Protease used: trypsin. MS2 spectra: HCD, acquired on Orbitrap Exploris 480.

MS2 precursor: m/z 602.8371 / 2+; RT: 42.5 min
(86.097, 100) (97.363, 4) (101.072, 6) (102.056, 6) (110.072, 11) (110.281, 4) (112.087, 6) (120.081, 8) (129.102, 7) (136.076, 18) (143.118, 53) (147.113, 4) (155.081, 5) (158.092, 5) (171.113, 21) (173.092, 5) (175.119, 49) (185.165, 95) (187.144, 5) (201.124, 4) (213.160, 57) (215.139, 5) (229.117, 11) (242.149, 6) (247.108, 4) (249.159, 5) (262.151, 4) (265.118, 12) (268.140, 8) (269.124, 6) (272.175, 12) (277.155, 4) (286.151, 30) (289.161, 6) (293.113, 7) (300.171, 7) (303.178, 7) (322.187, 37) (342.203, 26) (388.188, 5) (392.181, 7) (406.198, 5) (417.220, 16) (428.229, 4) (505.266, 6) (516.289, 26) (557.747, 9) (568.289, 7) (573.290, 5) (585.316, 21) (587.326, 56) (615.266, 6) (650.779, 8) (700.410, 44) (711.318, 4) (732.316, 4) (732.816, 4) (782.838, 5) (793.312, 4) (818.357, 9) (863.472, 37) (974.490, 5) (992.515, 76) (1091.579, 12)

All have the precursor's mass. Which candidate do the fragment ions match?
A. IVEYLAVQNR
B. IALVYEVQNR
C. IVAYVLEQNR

IVEYLAVQNR, listed as A. The counts of b and y ions that match are 12 for A, 5 for B and 6 for C.

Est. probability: 99%
Peak annotations: 175.119 [y1]; 289.161 [y2]; 417.220 [y3]; 516.289 [y4]; 587.326 [y5]; 700.410 [y6]; 863.472 [y7]; 992.515 [y8]; 1091.579 [y9]; 213.160 [b2]; 342.203 [b3]; 505.266 [b4]; 158.092 [y1-NH3]; 185.165 [a2]; 143.118 [internal-AV-CO]; 171.113 [internal-AV]; 201.124 [internal-VE-CO]; 229.117 [internal-VE]; 249.159 [internal-YL-CO]; 265.118 [internal-EY-CO]; 277.155 [internal-YL]; 293.113 [internal-EY]; 388.188 [internal-EYL-H2O]; 392.181 [internal-VEY]; 406.198 [internal-EYL]; 86.097 [imm L/I]; 101.072 [imm Q]; 102.056 [imm E]; 112.087 [imm R-NH3]; 136.076 [imm Y]